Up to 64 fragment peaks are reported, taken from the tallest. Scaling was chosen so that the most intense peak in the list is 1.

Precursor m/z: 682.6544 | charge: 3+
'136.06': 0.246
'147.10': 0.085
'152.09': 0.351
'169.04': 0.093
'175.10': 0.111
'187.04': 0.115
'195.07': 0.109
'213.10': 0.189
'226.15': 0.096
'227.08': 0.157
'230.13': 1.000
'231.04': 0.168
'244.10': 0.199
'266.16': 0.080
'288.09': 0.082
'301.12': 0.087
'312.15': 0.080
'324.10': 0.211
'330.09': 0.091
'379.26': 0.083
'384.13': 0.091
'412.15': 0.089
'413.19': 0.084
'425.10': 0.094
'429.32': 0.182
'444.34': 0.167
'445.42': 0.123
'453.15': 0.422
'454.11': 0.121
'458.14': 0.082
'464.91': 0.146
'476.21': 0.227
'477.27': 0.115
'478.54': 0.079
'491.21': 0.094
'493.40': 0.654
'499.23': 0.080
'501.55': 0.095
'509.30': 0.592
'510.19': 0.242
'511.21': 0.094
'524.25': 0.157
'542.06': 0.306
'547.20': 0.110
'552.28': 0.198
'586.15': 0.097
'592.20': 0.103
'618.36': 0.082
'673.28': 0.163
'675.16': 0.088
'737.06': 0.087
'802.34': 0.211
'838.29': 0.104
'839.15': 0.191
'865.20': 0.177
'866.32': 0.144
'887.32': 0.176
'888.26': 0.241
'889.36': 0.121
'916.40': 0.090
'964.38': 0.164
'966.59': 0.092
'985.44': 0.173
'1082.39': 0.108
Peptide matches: {"EGPEPPEEVPPPTT[+79.9663]PPAPK": "probable, 85%", "EGPEPPEEVPPPT[+79.9663]TPPAPK": "outside chance, 10%"}
Mods: phosphorylation on T14
Calculated mass: 2044.9395 Da
Error: +0.9 ppm
Measured neutral mass: 2044.941 Da
Order not fixed by the main ion series: E1-G2, P3-V9, P12-T14, P16-A17
Fragment ions (best match): 147.10 y1; 169.04 b2-H2O; 187.04 b2; 226.15 y2-H2O; 227.08 y2-NH3; 244.10 y2; 412.15 y4; 444.34 y9-H3PO4²⁺; 493.40 y9²⁺; 509.30 y5; 542.06 y10²⁺; 673.28 y6-NH3; 888.26 y8; 889.36 y8 iso1; 964.38 b9; 985.44 y9; 1082.39 y10

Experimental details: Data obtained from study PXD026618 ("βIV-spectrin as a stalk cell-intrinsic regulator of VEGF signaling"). The specimen is from Mus musculus. The sample: material: endothelial cells; extract: phosphopeptide enrichment, Fe-NTA. What were the spectra measured on? Orbitrap Fusion Lumos. MS2 resolution: low (0.5 m/z tolerance).